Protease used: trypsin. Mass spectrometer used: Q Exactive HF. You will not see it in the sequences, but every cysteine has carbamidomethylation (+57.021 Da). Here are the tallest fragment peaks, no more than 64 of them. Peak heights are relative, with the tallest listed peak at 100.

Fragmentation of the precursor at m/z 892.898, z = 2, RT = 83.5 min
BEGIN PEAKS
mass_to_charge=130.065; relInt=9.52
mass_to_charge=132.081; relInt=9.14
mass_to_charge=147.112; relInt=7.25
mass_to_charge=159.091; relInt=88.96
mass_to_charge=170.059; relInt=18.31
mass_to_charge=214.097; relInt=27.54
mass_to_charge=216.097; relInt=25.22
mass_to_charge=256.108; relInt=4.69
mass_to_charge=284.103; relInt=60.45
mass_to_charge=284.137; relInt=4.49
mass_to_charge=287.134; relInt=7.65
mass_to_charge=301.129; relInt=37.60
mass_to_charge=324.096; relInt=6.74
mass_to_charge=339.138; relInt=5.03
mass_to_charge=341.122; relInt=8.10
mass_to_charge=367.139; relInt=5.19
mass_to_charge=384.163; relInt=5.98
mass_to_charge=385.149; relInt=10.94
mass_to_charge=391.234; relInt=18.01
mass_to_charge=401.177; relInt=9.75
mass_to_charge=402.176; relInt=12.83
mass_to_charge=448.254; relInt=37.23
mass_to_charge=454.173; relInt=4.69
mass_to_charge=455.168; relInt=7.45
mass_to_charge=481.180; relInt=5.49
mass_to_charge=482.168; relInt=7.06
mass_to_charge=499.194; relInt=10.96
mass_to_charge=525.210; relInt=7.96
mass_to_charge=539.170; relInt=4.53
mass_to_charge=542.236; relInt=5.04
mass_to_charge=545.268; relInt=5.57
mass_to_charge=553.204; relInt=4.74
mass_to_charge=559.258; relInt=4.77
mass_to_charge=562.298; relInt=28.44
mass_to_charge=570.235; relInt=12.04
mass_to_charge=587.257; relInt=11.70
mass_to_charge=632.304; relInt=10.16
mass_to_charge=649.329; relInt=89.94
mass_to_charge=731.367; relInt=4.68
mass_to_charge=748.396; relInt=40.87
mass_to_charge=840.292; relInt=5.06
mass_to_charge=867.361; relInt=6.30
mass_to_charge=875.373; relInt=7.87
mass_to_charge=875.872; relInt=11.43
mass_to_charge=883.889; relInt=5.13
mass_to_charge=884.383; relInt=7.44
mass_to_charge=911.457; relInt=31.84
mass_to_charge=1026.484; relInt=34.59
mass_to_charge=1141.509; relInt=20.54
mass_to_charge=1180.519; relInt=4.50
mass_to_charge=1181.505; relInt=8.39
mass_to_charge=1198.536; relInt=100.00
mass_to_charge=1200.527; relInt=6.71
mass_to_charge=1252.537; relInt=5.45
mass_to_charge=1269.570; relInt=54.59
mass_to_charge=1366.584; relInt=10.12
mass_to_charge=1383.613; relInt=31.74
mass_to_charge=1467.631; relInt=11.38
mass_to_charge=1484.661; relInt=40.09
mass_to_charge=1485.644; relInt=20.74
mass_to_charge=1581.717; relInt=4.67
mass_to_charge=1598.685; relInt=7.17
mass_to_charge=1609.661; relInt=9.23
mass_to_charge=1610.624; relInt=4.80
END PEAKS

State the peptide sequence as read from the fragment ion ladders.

Precursor m/z = 892.898, charge = 2+, neutral mass = 1783.781 Da.

y series read C-terminus first; origin at water plus a proton (19.018):
y1 147.112: +128.094 = K
y3 391.234: +244.122 = a gap that could be F + P, or L/I + M
y4 448.254: +57.020 = G
y5 562.298: +114.044 = N
y6 649.329: +87.031 = S
y7 748.396: +99.067 = V
y8 911.457: +163.061 = Y
y9 1026.484: +115.027 = D
y10 1141.509: +115.025 = D
y11 1198.536: +57.027 = G
y12 1269.570: +71.034 = A
y13 1383.613: +114.043 = N
y14 1484.661: +101.048 = T
MH+ - last y ion: 300.13 = a gap that could be H + Y, or N + W

b fragments, read from the N-terminus, starting with one proton (1.007):
b2 301.129: +300.122 = a gap that could be H + Y, or N + W
b3 402.176: +101.047 = T
b5 587.257: +185.081 = a gap that could be A + N, or G + Q

The steps fix <300.122>TNAGDDYVSNG<244.122>K, where a mass stands for residues that they leave open.

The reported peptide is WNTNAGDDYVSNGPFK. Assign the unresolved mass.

The gap of 300.122 is WN, calculated 300.122.
The gap of 244.122 is PF, calculated 244.121.
Total: 1783.780 Da calculated, 1783.781 Da from the precursor.

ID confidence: near certain, 99%
Peak assignments: y(11) 1198.536 | y(6) 649.329 | W immonium 159.091 | b(2)-NH3 284.103 | y(12) 1269.570 | y(7) 748.396 | y(14) 1484.661 | b(2) 301.129 | y(4) 448.254 | y(9) 1026.484 | y(8) 911.457 | y(13) 1383.613 | y(5) 562.298 | int(NT) 216.097 | y(10) 1141.509 | y(3) 391.234 | b(3) 402.176 | b(5)-NH3 570.235 | b(5) 587.257 | y(14)-NH3 1467.631 | b(4)-NH3 499.194 | b(3)-NH3 385.149 | y(6)-NH3 632.304 | y(13)-NH3 1366.584 | int(NTNA) 401.177 | y(11)-NH3 1181.505 | int(TNA) 287.134 | precursor-NH3^2 884.383 | y(1) 147.112 | b(3)-H2O 384.163 | y(5)-NH3 545.268 | y(12)-NH3 1252.537 | precursor-H2O^2 883.889 | a(5) 559.258 | y(7)-NH3 731.367 | y(11)-H2O 1180.519